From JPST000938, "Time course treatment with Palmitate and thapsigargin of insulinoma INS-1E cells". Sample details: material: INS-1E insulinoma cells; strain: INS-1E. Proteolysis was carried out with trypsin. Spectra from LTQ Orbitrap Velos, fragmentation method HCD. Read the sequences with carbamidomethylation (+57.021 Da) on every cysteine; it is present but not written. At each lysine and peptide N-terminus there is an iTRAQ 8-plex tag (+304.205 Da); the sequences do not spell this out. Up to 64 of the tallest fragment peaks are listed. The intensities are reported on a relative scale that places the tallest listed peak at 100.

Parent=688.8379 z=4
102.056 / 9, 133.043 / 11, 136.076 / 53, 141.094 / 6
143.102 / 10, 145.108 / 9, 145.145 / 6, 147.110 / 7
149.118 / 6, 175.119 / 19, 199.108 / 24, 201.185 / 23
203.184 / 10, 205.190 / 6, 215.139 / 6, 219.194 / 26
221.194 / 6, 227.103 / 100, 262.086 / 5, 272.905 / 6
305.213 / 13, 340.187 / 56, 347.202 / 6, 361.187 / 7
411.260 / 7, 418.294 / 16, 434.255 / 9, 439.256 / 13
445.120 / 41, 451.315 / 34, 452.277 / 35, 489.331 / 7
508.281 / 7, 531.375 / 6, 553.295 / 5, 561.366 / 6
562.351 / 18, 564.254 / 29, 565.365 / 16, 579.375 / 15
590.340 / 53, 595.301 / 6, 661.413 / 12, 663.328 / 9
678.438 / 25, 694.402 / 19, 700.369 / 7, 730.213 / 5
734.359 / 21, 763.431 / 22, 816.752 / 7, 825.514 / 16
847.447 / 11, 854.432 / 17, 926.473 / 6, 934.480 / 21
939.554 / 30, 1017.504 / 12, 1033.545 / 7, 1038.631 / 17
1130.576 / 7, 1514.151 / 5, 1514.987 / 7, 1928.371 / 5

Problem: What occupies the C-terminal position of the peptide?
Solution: Arginine [R].

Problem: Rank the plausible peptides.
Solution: FIECYIAEQNM(ox)VSIAVGCATR
Match probability: 99%

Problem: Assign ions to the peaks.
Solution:
imm E	102.056
imm C(cam)	133.043
imm Y	136.076
y1	175.119
cleaved tag	305.213
y3	347.202
b1	452.277
y10-18(2+)	508.281
y5	564.254
b2	565.365
y6	663.328
b3	694.402
y7	734.359
y8	847.447
b4	854.432
y9	934.480
b5	1017.504
y10	1033.545
b6	1130.576

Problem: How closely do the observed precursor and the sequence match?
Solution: Referenced to the computed m/z of 688.8407, the error is -4.1 ppm.

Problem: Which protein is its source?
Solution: Transketolase (Tkt, P50137, Rattus norvegicus), residues 359 to 379.